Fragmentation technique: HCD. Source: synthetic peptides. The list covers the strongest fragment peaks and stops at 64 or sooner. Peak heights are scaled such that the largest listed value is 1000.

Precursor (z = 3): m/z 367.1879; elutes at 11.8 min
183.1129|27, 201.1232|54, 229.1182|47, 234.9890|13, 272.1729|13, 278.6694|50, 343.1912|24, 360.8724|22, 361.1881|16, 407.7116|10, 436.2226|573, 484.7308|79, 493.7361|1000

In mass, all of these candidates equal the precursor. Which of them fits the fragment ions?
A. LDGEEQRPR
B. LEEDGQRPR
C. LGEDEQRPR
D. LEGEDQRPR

Best fit: A

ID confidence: secure, 99%
Peak annotations: 201.1232 is a2; 229.1182 is b2; 272.1729 is y2; 278.6694 is y4^2+; 343.1912 is y5^2+; 361.1881 is precursor-H2O^3+; 407.7116 is y6^2+; 436.2226 is y7^2+; 484.7308 is y8-H2O^2+; 493.7361 is y8^2+